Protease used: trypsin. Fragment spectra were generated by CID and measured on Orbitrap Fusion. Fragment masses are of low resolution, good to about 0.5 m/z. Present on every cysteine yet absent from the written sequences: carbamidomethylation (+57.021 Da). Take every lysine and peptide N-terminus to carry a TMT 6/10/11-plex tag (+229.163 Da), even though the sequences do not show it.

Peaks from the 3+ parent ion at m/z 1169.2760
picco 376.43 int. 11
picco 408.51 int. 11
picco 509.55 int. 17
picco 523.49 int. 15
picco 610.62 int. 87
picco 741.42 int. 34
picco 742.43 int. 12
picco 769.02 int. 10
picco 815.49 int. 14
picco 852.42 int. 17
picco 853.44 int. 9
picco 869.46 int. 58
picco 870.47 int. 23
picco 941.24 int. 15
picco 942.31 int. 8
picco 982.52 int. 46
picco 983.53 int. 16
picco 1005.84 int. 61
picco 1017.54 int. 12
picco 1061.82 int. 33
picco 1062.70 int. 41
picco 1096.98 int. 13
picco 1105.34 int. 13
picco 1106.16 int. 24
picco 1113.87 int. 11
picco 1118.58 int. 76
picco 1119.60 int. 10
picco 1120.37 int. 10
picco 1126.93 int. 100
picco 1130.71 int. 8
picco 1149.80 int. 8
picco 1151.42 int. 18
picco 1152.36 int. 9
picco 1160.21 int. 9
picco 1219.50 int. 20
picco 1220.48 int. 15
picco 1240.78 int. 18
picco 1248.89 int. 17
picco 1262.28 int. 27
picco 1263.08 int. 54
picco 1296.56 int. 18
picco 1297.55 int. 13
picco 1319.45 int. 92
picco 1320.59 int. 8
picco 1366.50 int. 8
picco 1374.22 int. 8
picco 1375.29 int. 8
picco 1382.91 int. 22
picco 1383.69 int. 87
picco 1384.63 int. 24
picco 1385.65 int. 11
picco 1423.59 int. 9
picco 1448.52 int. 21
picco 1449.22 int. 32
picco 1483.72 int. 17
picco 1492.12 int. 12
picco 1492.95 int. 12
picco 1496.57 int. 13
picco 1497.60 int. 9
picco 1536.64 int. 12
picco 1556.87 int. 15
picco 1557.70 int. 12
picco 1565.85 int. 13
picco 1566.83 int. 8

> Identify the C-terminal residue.
The residue is lysine (K).

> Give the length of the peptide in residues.
Residues: 24.

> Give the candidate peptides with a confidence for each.
  KIDSDSDGFLTENELSQWIQMSFK (prob. 99%)

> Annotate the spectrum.
408.51 = b3 2+, 509.55 = b5 2+, 610.62 = b7 2+, 741.42 = y4, 742.43 = y4 13C, 769.02 = b10 2+, 815.49 = b3, 852.42 = y5-NH3, 853.44 = y5-NH3 13C, 869.46 = y5, 941.24 = b13 2+, 982.52 = y6, 983.53 = y6 13C, 1005.84 = b14 2+, 1017.54 = b5, 1061.82 = b15 2+, 1219.50 = b7, 1220.48 = b7 13C, 1263.08 = b18 2+, 1296.56 = y8, 1297.55 = y8 13C, 1319.45 = b19 2+, 1374.22 = b20-H2O 2+, 1383.69 = y9, 1384.63 = y9 13C, 1423.59 = b9, 1449.22 = b21 2+, 1492.12 = b22 2+, 1556.87 = b23-H2O 2+, 1565.85 = b23 2+

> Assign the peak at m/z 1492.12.
Assignment for m/z 1492.12: b22 2+, i.e. the first 22 residues (KIDSDSDGFLTENELSQWIQMS), charge 2+.

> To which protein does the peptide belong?
Reticulocalbin-2 (Rcn2, Q8BP92), residues 75 to 98.

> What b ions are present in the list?
b3, b5, b7, b9, b10, b13, b14, b15, b18, b19, b21, b22 and b23.